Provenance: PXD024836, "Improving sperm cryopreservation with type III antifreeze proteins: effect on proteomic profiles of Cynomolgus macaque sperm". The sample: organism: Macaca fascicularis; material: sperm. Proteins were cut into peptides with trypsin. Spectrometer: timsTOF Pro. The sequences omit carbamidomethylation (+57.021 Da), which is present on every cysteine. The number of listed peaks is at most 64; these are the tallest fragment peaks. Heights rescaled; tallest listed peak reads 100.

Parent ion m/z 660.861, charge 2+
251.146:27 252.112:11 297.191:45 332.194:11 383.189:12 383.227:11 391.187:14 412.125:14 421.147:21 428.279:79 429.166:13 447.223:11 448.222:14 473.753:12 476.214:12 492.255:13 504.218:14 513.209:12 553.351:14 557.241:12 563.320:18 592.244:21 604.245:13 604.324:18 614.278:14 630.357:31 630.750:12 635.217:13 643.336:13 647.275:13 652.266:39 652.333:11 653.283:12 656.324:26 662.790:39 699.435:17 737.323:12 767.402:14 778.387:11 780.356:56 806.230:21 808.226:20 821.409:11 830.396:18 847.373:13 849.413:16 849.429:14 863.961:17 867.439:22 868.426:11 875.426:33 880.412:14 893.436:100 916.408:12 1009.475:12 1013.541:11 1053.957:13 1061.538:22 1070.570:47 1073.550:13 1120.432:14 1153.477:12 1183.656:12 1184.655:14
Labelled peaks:
- 428.28: y4
- 699.44: y7
- 1013.54: y10
- 1070.57: y11
- 1183.66: y12
- 251.15: b2
- 780.36: b8
- 893.44: b9
- 447.22: b9++
- 1061.54: b11
- 476.21: b5-NH3
- 875.43: b9-H2O
- 297.19: int. PAK
- 383.23: int. TIPA
- 1184.66: y12 iso1
Best hit: HLGGQEGTIPAKL
Confidence: firm
Lower-ranked matches: none in contention
Theoretical neutral mass: 1319.7197 Da
Cleavages seen: 7 of 12
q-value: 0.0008
Measured neutral mass: 1319.707 Da
Order not shown by the fragments: G4-E6, G7-T8, P10-A11, K12-L13